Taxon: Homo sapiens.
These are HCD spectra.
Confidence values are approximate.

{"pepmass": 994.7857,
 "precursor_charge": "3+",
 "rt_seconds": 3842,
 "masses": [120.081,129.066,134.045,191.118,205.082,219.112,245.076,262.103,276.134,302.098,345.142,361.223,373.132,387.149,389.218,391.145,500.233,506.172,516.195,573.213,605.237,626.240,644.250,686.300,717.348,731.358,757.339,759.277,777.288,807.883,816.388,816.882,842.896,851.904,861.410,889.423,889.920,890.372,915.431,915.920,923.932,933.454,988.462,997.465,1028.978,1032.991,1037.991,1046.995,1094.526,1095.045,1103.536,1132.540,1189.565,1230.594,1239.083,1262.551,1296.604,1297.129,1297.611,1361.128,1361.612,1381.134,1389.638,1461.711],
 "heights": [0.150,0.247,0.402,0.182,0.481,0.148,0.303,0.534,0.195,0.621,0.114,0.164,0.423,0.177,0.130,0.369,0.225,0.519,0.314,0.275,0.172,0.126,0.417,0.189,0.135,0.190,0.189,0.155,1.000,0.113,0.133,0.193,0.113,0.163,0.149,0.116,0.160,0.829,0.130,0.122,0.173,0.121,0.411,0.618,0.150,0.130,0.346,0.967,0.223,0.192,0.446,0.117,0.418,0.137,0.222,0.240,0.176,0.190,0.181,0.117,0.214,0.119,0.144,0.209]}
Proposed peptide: AFGINTDSLYHELSTAGSEVIGDVDEGAD - 0.99
Monoisotopic mass: 2981.3414 Da
Precursor mass error: -2.1 ppm
Matched intensity: 76%
Bond coverage: 14 of 28
Protein match: C-Jun-amino-terminal kinase-interacting protein 3 (MAPK8IP3, Q9UPT6)
Residues: 374-402
Species: Homo sapiens
Precursor neutral mass: 2981.335 Da
Residues whose order the peaks leave open: A1-F2, N5-L13, S14-G17, S18-E19, G22-D23
Peak annotations: 777.29 is y8, 1047.00 is b20^2, 890.37 is y9, 302.10 is internal DEG, 997.47 is b19^2, 262.10 is y3, 506.17 is y5, 205.08 is y2, 1103.54 is b21^2, 373.13 is y4-H2O, 1189.57 is b23^2, 988.46 is b19-H2O^2, 134.05 is y1, 391.15 is y4, 1037.99 is b20-H2O^2, 245.08 is internal DE, 129.07 is internal AG, 1094.53 is b21-H2O^2, 1239.08 is b24^2, 1461.71 is b13, 276.13 is b3, 816.88 is b15-NH3^2, 731.36 is b13^2, 191.12 is a2, 387.15 is internal GDVD, 1296.60 is b25^2, 923.93 is b18-H2O^2, 605.24 is y6, 361.22 is a4, 851.90 is b16-H2O^2, 889.92 is b17^2+i, 759.28 is y8-H2O, 120.08 is imm. F, 219.11 is b2, 1389.64 is b27^2, 816.39 is b15-H2O^2, 389.22 is b4, 1381.13 is b27-NH3^2, 1361.13 is b26^2, 889.42 is b17^2, 345.14 is internal AGSE